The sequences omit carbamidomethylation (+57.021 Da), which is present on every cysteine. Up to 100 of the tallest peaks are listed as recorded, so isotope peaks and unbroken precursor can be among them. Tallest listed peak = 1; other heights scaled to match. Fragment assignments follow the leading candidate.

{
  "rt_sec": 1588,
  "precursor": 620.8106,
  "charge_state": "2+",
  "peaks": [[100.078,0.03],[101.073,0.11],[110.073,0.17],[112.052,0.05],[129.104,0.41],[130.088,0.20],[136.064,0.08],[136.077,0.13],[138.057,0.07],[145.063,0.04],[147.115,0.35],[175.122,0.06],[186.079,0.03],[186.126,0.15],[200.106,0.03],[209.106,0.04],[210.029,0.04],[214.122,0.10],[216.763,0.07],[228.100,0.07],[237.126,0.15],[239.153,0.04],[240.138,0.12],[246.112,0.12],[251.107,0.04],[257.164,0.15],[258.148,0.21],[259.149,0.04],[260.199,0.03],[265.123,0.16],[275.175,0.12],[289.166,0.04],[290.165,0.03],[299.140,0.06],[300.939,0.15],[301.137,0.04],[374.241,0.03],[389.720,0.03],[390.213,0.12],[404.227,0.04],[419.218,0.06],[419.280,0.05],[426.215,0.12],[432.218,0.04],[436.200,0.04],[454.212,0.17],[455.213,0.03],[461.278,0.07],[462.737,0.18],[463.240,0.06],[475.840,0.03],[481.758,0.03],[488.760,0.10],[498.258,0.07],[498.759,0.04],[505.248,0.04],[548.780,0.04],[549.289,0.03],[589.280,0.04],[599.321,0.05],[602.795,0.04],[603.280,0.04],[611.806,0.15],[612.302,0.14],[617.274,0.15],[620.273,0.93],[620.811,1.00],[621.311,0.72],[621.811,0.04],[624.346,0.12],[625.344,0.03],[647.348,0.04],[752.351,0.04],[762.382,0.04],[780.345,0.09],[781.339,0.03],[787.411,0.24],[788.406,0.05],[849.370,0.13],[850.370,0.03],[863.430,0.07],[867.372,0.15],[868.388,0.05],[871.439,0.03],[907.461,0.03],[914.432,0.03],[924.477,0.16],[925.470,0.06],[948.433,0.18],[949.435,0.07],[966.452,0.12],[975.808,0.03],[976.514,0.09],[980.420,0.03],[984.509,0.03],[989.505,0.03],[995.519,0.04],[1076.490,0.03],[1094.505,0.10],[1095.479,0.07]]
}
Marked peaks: 147.115 y1 +K, 275.175 y2 +Q, 374.241 y3 +V, 461.278 y4 +S, 624.346 y5 +Y, 787.411 y6 +Y, 924.477 y7 +H, 462.737 y7++, 995.519 y8 +A, 498.258 y8++, 548.780 y9++ +T, 145.063 b2 +SG, 246.112 b3 +T, 454.212 b5 +AH, 617.274 b6 +Y, 780.345 b7 +Y, 867.372 b8 +S, 966.452 b9 +V, 1094.505 b10 +Q, 129.104 y1-H2O, 130.088 y1-NH3, 257.164 y2-H2O, 258.148 y2-NH3, 228.100 b3-H2O, 299.140 b4-H2O, 436.200 b5-H2O, 849.370 b8-H2O, 948.433 b9-H2O, 1076.490 b10-H2O, 426.215 a5, 589.280 a6, 752.351 a7, 611.806 precursor-H2O++, 620.811 precursor++, 209.106 int AH, 251.107 int YS, 101.073 imm Q, 110.073 imm H, 136.077 imm Y, 259.149 y2-NH3 iso1, 455.213 b5 iso1, 463.240 y7++ iso1, 498.759 y8++ iso1, 612.302 precursor-H2O++ iso1, 621.311 precursor++ iso1, 621.811 precursor++ iso2, 625.344 y5 iso1, 850.370 b8-H2O iso1, 949.435 b9-H2O iso1
Best candidate: SGTAHYYSVQK
Match probability: 0.99
Also possible: n/a
Modified residues: none | Molecular formula: C55H81N15O18 | Backbone bonds with an ion: 9 of 10 | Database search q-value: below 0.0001 | Order taken from the database: S1-G2

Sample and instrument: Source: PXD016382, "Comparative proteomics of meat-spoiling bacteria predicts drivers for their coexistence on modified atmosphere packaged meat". Conditions of this sample: material: bacterial cells; medium: meat simulation medium; time: exponential growth phase. The digesting enzyme was trypsin. Recorded with HCD fragmentation (instrument: Q Exactive HF-X).